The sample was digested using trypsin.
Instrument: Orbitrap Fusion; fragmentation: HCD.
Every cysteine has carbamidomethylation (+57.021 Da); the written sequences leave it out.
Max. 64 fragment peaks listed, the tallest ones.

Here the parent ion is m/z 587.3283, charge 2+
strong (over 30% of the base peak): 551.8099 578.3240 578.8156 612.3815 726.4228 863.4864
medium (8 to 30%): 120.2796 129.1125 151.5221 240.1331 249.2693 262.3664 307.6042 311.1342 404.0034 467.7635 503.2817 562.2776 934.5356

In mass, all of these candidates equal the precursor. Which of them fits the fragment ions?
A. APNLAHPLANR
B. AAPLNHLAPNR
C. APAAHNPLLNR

Choose C, APAAHNPLLNR. Ion matches (b and y): 2 for A, 4 for B and 9 for C.

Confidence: 99%
Explained peaks:
y10^2: 551.8099
y6: 726.4228
prec-H2O^2: 578.3240
y7: 863.4864
y5: 612.3815
prec-NH3^2: 578.8156
b6: 562.2776
y9^2: 503.2817
y8^2: 467.7635
y8: 934.5356
b3: 240.1331
imm(R): 129.1125